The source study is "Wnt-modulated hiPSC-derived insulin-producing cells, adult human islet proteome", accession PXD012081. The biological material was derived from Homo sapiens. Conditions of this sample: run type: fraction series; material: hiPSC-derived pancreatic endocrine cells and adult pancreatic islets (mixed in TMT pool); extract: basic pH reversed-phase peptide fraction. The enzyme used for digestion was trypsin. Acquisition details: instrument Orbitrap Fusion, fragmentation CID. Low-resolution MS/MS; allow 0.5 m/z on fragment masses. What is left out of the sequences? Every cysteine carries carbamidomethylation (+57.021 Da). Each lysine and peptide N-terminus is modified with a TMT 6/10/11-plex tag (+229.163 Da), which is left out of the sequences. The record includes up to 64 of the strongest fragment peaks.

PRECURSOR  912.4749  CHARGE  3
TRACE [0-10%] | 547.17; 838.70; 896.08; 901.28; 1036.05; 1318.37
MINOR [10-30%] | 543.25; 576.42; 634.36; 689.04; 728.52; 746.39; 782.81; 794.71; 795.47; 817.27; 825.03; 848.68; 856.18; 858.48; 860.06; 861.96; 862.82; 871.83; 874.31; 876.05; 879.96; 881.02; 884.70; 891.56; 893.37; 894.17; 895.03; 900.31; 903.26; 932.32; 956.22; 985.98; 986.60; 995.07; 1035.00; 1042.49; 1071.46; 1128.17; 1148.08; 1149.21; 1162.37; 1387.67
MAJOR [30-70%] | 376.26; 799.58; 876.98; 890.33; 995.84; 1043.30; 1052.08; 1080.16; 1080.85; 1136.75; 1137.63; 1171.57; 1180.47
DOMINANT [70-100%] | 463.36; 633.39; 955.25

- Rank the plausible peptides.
    EALGQAGVSETDNSSQDALGLSK, probability 0.99

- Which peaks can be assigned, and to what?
  376.26 -> y(1); 463.36 -> y(2); 576.42 -> y(3); 633.39 -> y(4); 746.39 -> y(5); 782.81 -> y(13)(2+); 543.25 -> b(3); 799.58 -> b(6); 1042.49 -> b(9); 1171.57 -> b(10); 1387.67 -> b(12); 995.84 -> b(18)(2+); 1052.08 -> b(19)(2+); 1080.85 -> b(20)(2+); 1136.75 -> b(21)(2+); 1180.47 -> b(22)(2+); 893.37 -> b(16)-H2O(2+); 986.60 -> b(18)-H2O(2+); 1043.30 -> b(19)-H2O(2+); 1071.46 -> b(20)-H2O(2+); 1128.17 -> b(21)-H2O(2+); 728.52 -> b(5) or y(5)-H2O; 838.70 -> b(15)(2+) or y(14)-H2O(2+); 634.36 -> y(4) 13C

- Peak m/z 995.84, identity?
  The peak at m/z 995.84 is the ion b(18)(2+), which here means the first 18 residues (EALGQAGVSETDNSSQDA), charge 2+.

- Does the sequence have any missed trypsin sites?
  There are none.

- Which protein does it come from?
  Liprin-alpha-1 (PPFIA1, Q13136), residues 825 to 847.